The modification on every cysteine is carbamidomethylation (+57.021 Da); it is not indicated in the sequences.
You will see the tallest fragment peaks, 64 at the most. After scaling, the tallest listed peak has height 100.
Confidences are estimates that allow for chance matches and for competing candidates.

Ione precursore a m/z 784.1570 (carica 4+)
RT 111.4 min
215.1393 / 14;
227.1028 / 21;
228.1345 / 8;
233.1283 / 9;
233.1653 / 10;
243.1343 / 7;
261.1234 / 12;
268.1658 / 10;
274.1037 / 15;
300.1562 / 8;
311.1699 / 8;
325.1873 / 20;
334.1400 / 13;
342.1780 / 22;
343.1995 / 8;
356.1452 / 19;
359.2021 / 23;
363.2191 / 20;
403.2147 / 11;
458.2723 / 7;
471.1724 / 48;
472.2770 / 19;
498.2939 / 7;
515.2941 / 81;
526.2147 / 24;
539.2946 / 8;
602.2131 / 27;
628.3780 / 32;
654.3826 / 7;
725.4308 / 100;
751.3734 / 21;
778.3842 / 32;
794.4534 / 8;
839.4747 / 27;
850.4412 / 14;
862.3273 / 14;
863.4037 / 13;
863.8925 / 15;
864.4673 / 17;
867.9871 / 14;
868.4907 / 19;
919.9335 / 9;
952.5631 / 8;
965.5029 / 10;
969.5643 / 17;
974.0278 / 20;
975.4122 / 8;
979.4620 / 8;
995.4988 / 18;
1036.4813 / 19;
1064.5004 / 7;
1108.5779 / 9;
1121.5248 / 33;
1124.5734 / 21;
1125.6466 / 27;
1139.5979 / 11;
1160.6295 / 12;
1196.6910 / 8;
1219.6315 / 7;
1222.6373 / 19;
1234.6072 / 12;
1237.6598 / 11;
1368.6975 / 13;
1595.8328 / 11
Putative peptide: IVPEEDMPYLPDGRPIDIMLNPLGVPSR 0.90
Molecular formula: C140H225N35O42S2
Error: +0.0 ppm
Backbone bonds with an ion: 11 of 27
From protein: DNA-directed RNA polymerase subunit beta (rpoB, Q932F8)
Measured neutral mass: 3132.599 Da
Stretches of unproven order: I1-M7, P8-L10, P11-D12, G13-D17, I18-M19, P26-R28
Interpreted peaks:
mz,ion
359.2021,y(3) +PSR
458.2723,y(4) +V
515.2941,y(5) +G
628.3780,y(6) +L
725.4308,y(7) +P
363.2191,y(7)^2
839.4747,y(8) +N
952.5631,y(9) +L
1196.6910,y(11) +IM
867.9871,y(16)^2
974.0278,y(18)^2 +PD
1160.6295,y(21)^2 +PYL
342.1780,y(3)-17
268.1658,int. PLG
325.1873,int. LNP
356.1452,int. PEE
471.1724,int. PEED
602.2131,int. PEEDM
868.4907,y(16)^2 isotope
Further peaks fit a co-eluting peptide: AGITVGVADIVVLPDK (2+, m/z 783.96): b(4) 343.1995, y(4) 472.2770, y(9) 969.5643, y(11) 1125.6466

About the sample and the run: Organism of origin: Staphylococcus aureus. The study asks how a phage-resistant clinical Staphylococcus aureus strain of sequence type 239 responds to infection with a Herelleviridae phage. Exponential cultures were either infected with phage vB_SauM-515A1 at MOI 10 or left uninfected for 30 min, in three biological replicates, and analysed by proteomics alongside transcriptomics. Sample conditions: strain: SA191REV (sequence type 239); material: cells; medium: LB. The digestion used trypsin. Instrument: Q Exactive HF.